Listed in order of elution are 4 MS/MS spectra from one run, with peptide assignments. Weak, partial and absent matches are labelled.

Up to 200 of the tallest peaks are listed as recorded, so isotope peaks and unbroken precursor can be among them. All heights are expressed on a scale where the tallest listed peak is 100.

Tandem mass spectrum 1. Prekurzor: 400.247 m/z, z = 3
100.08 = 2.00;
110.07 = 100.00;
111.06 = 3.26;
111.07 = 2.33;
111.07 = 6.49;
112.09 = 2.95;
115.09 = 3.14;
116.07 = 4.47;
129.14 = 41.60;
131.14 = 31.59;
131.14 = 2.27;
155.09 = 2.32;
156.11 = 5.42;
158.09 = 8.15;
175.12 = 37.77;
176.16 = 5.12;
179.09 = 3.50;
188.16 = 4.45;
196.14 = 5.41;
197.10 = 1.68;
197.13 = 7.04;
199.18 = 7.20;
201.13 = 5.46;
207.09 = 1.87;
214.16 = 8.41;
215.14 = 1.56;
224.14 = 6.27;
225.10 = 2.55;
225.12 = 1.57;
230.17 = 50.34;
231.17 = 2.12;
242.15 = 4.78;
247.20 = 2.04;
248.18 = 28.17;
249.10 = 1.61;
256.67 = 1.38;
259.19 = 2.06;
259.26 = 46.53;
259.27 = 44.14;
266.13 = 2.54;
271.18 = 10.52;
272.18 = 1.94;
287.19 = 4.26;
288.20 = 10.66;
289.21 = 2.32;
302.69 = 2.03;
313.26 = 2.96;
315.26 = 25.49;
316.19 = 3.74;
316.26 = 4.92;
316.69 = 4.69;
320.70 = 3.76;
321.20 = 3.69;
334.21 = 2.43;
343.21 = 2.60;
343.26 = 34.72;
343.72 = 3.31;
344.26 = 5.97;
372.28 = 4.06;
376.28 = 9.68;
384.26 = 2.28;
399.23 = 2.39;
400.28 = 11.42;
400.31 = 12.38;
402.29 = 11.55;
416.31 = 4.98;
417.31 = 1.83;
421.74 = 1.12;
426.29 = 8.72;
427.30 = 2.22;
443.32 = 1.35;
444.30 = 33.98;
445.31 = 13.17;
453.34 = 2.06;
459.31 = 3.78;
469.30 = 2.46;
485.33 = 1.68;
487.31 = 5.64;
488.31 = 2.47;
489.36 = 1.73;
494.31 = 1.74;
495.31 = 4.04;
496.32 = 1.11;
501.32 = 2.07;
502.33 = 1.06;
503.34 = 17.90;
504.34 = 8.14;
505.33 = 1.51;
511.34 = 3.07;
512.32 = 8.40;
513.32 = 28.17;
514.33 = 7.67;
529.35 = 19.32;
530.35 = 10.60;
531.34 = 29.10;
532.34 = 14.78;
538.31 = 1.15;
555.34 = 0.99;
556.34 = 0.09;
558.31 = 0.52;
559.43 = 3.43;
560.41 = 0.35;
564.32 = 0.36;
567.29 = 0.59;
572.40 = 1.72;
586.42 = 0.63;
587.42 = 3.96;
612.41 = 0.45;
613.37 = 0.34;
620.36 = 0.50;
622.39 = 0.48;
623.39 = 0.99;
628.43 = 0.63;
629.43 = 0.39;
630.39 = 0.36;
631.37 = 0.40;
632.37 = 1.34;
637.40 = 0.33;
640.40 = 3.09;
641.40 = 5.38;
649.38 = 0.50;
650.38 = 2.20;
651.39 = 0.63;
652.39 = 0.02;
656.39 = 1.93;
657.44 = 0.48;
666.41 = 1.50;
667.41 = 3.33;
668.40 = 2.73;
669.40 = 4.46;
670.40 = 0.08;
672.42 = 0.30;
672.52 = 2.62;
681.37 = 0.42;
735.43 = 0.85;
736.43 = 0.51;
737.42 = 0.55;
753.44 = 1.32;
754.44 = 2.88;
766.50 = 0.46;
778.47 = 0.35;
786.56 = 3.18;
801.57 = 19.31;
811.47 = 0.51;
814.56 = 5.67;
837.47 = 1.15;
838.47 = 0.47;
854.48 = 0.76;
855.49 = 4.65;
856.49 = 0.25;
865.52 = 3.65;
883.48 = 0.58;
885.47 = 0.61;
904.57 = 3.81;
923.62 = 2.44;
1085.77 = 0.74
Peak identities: y1 175.12, y2 288.20, y4 529.35, y5 666.41, y6 753.44, y7 854.48, b1 343.26, b2 444.30, b3 531.34, b4 668.40, y1-NH3 158.09, y2-NH3 271.18, y3-NH3 384.26, y4-H2O 511.34, y4-NH3 512.32, y5-NH3 649.38, y6-H2O 735.43, y7-NH3 837.47, b2-H2O 426.29, b3-H2O 513.32, b4-H2O 650.38, a1 315.26, a2 416.31, a3 503.34, a4 640.40, internal SH-CO 197.10, internal SH-H2O 207.09, internal QL-CO 214.16, internal SH 225.10, internal QL 242.15, internal HQ 266.13, immonium H 110.07, immonium R-NH3 112.09, cleaved tag 230.17, tag reporter 129.14, tag reporter 131.14, tag reporter 131.14, immonium H 13C 111.07, cleaved tag 13C 231.17, y2-NH3 13C 272.18, y2 13C 289.21, a1 13C 316.26, b1 13C 344.26, a2 13C 417.31, b2-H2O 13C 427.30, b2 13C 445.31, a3 13C 504.34, b3-H2O 13C 514.33, y4 13C 530.35, b3 13C 532.34, a4 13C 641.40, b4-H2O 13C 651.39, b4-H2O 13C2 652.39, y5 13C 667.41, b4 13C 669.40, b4 13C2 670.40, y6-H2O 13C 736.43, y6 13C 754.44, y7-NH3 13C 838.47, y7 13C 855.49, y7 13C2 856.49
Candidates: {"[TMT6plex]-ITSHQLIR isolated at M+2": 0.90}
Bond coverage: 6 of 7

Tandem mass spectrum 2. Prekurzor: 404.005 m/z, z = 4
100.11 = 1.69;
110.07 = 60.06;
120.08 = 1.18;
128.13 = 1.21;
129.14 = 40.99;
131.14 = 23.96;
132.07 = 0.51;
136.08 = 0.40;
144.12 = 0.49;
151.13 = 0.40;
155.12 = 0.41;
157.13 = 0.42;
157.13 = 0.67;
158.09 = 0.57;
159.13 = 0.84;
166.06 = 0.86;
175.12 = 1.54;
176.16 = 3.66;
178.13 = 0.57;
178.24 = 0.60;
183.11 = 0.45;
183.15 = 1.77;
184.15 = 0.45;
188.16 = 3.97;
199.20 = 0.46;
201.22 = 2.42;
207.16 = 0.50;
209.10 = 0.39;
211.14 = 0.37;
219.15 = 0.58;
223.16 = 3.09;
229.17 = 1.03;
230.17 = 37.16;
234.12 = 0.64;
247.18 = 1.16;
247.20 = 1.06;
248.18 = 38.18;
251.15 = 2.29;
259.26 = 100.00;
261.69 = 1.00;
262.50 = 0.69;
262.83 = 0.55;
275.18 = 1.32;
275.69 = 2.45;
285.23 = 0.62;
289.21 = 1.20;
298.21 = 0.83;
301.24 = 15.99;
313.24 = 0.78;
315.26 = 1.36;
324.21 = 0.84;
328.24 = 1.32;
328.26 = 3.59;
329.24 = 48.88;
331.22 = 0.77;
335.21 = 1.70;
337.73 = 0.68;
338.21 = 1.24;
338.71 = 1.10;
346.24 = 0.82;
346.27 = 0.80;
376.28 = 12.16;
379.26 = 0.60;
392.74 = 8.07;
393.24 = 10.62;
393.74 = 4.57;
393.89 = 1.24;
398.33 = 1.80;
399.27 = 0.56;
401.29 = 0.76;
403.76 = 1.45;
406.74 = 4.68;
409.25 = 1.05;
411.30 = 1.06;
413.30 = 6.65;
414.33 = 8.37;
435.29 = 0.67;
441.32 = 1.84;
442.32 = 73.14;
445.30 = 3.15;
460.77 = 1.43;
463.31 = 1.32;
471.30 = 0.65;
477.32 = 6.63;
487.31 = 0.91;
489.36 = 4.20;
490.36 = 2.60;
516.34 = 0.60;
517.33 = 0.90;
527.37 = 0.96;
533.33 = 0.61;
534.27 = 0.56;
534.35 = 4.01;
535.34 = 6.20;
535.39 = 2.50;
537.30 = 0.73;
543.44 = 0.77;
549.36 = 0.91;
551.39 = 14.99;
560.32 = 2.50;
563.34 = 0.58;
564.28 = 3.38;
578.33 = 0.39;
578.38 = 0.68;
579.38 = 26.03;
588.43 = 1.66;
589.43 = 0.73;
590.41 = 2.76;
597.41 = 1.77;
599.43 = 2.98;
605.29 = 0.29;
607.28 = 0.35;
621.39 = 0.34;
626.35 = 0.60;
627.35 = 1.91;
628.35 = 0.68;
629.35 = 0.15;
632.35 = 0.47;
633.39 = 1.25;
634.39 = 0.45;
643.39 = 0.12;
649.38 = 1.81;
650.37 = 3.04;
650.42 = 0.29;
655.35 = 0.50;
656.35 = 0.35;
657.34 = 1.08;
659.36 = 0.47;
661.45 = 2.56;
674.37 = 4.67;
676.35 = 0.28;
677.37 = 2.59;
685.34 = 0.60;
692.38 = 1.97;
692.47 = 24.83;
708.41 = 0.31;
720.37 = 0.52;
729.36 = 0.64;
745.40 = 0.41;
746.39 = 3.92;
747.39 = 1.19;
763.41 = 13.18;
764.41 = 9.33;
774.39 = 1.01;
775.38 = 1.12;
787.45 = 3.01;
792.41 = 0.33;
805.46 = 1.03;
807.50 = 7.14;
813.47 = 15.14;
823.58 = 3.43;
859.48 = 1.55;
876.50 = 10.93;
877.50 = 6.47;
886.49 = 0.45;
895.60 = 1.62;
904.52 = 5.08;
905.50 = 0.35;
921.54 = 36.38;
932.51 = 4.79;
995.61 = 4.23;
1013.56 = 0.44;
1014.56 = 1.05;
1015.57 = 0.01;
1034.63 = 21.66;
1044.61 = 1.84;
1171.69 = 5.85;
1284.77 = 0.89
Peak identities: nothing assigned
Candidates: unknown

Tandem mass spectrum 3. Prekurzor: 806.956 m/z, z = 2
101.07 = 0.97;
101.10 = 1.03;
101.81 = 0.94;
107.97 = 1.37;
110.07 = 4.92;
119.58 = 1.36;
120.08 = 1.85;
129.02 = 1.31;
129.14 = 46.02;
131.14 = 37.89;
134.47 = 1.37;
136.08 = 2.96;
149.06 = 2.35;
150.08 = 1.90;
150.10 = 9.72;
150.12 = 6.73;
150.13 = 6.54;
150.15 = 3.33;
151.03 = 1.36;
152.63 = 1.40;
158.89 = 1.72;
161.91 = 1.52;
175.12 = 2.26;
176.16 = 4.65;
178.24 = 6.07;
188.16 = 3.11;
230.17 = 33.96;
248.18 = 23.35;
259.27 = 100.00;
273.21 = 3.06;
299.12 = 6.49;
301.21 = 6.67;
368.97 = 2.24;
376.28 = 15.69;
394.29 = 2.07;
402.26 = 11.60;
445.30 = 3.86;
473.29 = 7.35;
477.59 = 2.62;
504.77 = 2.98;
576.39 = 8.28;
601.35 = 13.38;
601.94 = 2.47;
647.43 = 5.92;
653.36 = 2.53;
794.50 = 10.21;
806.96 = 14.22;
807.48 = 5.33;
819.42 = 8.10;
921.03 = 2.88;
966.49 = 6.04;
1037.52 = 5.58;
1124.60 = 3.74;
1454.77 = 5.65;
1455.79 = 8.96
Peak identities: y1 376.28, y3 576.39, y4 647.43, y5 794.50, b1 301.21, b2 402.26, b3 473.29, b4 601.35, b5 819.42, b6 966.49, b7 1037.52, a1 273.21, a3 445.30, precursor++ 806.96, immonium Q 101.07, immonium F 120.08, cleaved tag 230.17, tag reporter 129.14, tag reporter 131.14
Candidates: {"[TMT6plex]-ATAQW[Dioxidation]FASIK[TMT6plex]": 0.90}
Bond coverage: 8 of 9

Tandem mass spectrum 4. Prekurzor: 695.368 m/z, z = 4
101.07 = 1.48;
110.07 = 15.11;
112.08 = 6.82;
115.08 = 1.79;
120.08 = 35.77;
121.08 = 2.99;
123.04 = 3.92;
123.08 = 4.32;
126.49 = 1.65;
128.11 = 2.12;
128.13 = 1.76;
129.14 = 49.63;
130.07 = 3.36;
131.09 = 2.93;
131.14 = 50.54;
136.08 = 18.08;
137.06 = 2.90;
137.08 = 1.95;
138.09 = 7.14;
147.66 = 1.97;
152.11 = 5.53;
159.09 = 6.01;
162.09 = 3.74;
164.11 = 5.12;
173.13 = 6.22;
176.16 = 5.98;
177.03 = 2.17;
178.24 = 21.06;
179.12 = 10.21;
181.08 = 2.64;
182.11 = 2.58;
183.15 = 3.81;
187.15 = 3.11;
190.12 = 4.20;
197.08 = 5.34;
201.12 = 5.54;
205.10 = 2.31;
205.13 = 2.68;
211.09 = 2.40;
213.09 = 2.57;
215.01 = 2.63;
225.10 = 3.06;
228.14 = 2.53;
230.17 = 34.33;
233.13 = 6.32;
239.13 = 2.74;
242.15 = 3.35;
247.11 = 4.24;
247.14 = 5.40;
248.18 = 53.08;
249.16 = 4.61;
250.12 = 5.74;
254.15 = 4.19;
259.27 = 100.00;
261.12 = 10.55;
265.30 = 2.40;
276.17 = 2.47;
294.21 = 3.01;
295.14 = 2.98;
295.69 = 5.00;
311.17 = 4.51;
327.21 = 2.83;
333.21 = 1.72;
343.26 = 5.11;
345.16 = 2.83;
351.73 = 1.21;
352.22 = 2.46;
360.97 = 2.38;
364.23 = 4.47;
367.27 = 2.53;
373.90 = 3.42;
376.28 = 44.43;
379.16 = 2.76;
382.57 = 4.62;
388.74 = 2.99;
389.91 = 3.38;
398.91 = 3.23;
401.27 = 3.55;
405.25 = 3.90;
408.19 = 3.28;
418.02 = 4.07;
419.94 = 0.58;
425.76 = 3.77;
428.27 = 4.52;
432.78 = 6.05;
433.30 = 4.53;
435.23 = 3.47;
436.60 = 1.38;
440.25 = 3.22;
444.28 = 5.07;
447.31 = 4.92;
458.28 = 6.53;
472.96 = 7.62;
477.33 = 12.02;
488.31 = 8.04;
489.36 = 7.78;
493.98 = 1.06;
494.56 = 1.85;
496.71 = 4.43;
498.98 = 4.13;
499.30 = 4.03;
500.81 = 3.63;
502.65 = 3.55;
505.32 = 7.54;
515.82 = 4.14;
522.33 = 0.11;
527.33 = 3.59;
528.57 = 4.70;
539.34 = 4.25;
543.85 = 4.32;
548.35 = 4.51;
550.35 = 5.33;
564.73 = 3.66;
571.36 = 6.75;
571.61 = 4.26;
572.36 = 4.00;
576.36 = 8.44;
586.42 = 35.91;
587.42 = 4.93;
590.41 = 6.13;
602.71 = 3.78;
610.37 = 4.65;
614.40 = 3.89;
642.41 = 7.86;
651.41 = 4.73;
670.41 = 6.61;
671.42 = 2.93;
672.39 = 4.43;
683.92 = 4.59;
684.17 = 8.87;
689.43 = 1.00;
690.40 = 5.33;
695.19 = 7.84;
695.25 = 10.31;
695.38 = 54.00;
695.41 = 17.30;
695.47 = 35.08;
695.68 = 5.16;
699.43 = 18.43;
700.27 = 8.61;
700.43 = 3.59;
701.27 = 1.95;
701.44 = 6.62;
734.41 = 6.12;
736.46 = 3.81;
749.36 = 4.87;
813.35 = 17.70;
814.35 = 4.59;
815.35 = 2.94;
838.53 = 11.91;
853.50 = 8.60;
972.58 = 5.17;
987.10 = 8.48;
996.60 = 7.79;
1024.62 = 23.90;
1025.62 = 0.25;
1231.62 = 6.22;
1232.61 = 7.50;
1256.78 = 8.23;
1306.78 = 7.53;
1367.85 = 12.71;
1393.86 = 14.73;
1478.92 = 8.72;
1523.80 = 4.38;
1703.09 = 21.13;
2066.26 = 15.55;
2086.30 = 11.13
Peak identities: y1 376.28, y2 477.33, y3 590.41, b1 343.26, b2 458.28, b3 571.36, b4 642.41, b5 699.43, b7 853.50, precursor++++ 695.38, immonium Q 101.07, immonium F 120.08, immonium Y 136.08, cleaved tag 230.17, tag reporter 128.13, tag reporter 129.14, tag reporter 131.14, immonium F 13C 121.08, immonium Y 13C 137.08, b3 13C 572.36, b5 13C 700.43
Candidates: {"[TMT6plex]-LDIAGPGFINFYMNN[Deamidated]QYLTK[TMT6plex]": 0.30, "[TMT6plex]-LDIAGPGFIN[Deamidated]FYMNNQYLTK[TMT6plex]": 0.25, "[TMT6plex]-LDIAGPGFINFYMN[Deamidated]NQYLTK[TMT6plex]": 0.25, "[TMT6plex]-LDIAGPGFINFYMNNQ[Deamidated]YLTK[TMT6plex]": 0.05, "other": 0.15}

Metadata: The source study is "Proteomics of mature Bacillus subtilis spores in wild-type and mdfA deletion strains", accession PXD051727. The sample was prepared from Bacillus subtilis PY79. Protease: trypsin. The peptides were measured on Orbitrap Fusion.